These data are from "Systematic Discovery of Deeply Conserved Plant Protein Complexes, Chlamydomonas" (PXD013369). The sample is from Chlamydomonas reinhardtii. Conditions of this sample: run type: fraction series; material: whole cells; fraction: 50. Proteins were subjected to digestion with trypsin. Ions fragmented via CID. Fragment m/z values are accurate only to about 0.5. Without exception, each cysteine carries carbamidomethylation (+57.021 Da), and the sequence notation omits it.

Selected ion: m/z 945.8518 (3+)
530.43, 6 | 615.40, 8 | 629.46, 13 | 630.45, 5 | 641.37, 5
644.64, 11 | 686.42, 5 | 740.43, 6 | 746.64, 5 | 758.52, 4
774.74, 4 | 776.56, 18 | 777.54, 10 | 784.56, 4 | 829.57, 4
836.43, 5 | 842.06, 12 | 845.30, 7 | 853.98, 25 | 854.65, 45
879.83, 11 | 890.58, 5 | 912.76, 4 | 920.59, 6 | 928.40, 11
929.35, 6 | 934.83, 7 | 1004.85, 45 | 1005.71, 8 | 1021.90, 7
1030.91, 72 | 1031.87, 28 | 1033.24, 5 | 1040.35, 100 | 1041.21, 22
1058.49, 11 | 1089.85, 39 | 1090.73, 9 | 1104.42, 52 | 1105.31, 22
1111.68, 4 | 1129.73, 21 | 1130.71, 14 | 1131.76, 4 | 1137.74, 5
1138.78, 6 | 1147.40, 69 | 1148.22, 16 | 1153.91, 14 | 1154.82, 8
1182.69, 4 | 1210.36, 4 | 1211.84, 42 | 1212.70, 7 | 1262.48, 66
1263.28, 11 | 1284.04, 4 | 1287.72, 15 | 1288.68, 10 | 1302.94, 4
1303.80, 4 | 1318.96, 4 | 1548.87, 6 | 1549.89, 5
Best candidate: GVIFIVFPQQPPPGAPTPFQVAMAIGR
Estimated confidence: probable, 90%
Modifications: none
Molecular formula: C135H207N33O32S
Theoretical neutral mass: 2834.5306 Da
Error: +1.1 ppm
Cleavages seen: 9 of 26
Protein: THUMP domain-containing protein (CHLRE_14g629550v5, A0A2K3CYK3)
Location: 192-218
Organism: Chlamydomonas reinhardtii
Residues the ladder does not order: G1-I3, P8-Q10, P11-A15, P16-T17, P18-I25, G26-R27
Annotation: 530.43 [b5], 629.46 [b6], 630.45 [b6 isotope], 644.64 [y12²⁺], 758.52 [b7-H2O], 776.56 [b7], 777.54 [b7 isotope], 853.98 [y17²⁺], 1030.91 [y20²⁺], 1089.85 [y10], 1090.73 [y10 isotope], 1104.42 [y21²⁺], 1111.68 [b10-H2O], 1129.73 [b10], 1130.71 [b10 isotope], 1153.91 [y22²⁺], 1210.36 [y23²⁺], 1284.04 [y24²⁺], 1287.72 [y12], 1288.68 [y12 isotope], 1302.94 [b25²⁺], 1548.87 [b15], 1549.89 [b15 isotope]